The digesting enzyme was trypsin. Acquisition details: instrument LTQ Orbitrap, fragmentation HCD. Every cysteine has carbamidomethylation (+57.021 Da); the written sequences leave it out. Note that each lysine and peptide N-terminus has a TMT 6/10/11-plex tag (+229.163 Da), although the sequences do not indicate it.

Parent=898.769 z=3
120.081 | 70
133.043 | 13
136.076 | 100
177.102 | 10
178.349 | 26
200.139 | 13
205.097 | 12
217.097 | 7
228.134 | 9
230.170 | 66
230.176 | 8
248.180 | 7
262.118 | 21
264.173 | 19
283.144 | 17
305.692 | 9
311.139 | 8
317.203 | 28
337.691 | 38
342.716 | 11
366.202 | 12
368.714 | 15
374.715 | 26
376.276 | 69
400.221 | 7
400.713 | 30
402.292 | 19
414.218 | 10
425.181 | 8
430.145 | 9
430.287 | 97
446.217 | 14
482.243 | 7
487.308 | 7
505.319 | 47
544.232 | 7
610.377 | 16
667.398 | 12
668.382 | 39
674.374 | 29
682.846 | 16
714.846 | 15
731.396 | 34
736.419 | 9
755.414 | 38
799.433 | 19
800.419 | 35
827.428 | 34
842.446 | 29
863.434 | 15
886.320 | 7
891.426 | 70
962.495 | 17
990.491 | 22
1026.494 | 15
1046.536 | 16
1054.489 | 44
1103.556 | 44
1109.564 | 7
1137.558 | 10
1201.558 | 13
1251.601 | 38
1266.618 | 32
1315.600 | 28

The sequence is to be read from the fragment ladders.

A neutral mass of 2693.285 Da follows from the precursor at m/z 898.769 with charge 3+.

Reading the y ions from the C-terminus, with water plus a proton (19.018) as the start:
y1 376.276: +357.258 = K(+229.16)
y2 505.319: +129.043 = E
y3 668.382: +163.063 = Y
y4 755.414: +87.032 = S
y5 842.446: +87.032 = S
y7 1046.536: +204.090 = possibly F + G
y8 1103.556: +57.020 = G
y9 1266.618: +163.062 = Y
Step from the final y ion to the whole peptide (MH+): 1427.67 = an unread stretch

We read the b series from the N-terminus, starting from a proton (1.007):
b1 317.203: +316.196 = S with the terminal +229.16
b2 430.287: +113.084 = L/I
b4 674.374: +244.087 = possibly D + E, or M(+15.99) + P
b5 731.396: +57.022 = G
b6 891.426: +160.030 = C(+57.02)
b7 1054.489: +163.063 = Y
b8 1201.558: +147.069 = F
b9 1315.600: +114.042 = N

From b 1315.600, y 1266.618 and the neutral mass: 113.08 = L/I

That gives SL<244.087>GCYFNLYG<204.090>SSYEK; these steps do not settle the rest. Leu and Ile weigh the same, so both are written L.

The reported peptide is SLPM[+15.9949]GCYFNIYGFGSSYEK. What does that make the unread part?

PM[+15.9949] accounts for the 244.087 gap (calc. 244.088).
FG accounts for the 204.090 gap (calc. 204.090).
The peptide's calculated mass is 2693.291 Da.

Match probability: 99%
What each peak is: 120.081 imm(F) | 133.043 imm(C(cam)) | 136.076 imm(Y) | 177.102 internal GF-CO | 200.139 internal NI-CO | 205.097 internal GF | 228.134 internal NI | 230.170 cleaved tag | 262.118 internal FN | 283.144 internal YF-CO | 311.139 internal YF | 317.203 b1 | 376.276 y1 | 402.292 a2 | 425.181 internal YFN | 430.287 b2 | 487.308 y2-H2O | 505.319 y2 | 610.377 b4-CH4SO | 667.398 b5-CH4SO | 668.382 y3 | 674.374 b4 | 731.396 b5 | 755.414 y4 | 827.428 b6-CH4SO | 842.446 y5 | 863.434 a6 | 891.426 b6 | 990.491 b7-CH4SO | 1026.494 a7 | 1046.536 y7 | 1054.489 b7 | 1103.556 y8 | 1137.558 b8-CH4SO | 1201.558 b8 | 1251.601 b9-CH4SO | 1266.618 y9 | 1315.600 b9